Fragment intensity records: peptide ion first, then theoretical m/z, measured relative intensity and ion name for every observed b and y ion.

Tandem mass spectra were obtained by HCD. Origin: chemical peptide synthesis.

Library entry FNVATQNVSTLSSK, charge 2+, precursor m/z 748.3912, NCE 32
147.11 : 3 [y1]
234.14 : 5 [y2]
262.12 : 100 [b2]
321.18 : 14 [y3]
361.19 : 26 [b3]
432.22 : 3 [b4]
434.26 : 7 [y4]
482.26 : 1 [y9^2]
532.78 : 1 [y10^2]
533.27 : 2 [b5]
535.31 : 8 [y5]
617.84 : 1 [y12^2]
622.34 : 22 [y6]
661.33 : 1 [b6]
721.41 : 7 [y7]
775.37 : 1 [b7]
835.45 : 14 [y8]
874.44 : 1 [b8]
963.51 : 9 [y9]
1064.56 : 24 [y10]
1135.60 : 26 [y11]
1234.66 : 7 [y12]
1348.71 : 1 [y13]

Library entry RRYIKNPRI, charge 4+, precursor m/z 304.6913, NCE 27
132.10 : 2 [y1]
157.11 : 8 [b2^2]
193.13 : 21 [y3^2]
238.64 : 19 [b3^2]
239.82 : 2 [b5^3]
277.84 : 11 [b6^3]
288.20 : 16 [y2]
295.18 : 27 [b4^2]
313.21 : 3 [b2]
314.20 : 1 [y5^2]
359.23 : 54 [b5^2]
362.22 : 3 [b8^3]
385.26 : 100 [y3]
416.25 : 9 [b6^2]
464.78 : 1 [b7^2]
476.27 : 2 [b3]
499.30 : 8 [y4]
589.36 : 3 [b4]

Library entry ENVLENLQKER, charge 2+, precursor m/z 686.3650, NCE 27
175.12 : 25 [y1]
244.09 : 100 [b2]
304.16 : 20 [y2]
343.16 : 84 [b3]
394.22 : 5 [y6^2]
432.26 : 23 [y3]
456.25 : 15 [b4]
458.75 : 9 [y7^2]
515.29 : 43 [y8^2]
560.32 : 28 [y4]
564.82 : 51 [y9^2]
585.29 : 8 [b5]
599.31 : 1 [b10^2]
621.84 : 30 [y10^2]
673.40 : 22 [y5]
699.33 : 3 [b6]
787.44 : 55 [y6]
812.41 : 4 [b7]
916.48 : 76 [y7]
940.47 : 1 [b8]
1029.57 : 68 [y8]
1068.57 : 1 [b9]
1128.64 : 14 [y9]
1197.61 : 5 [b10]
1242.68 : 1 [y10]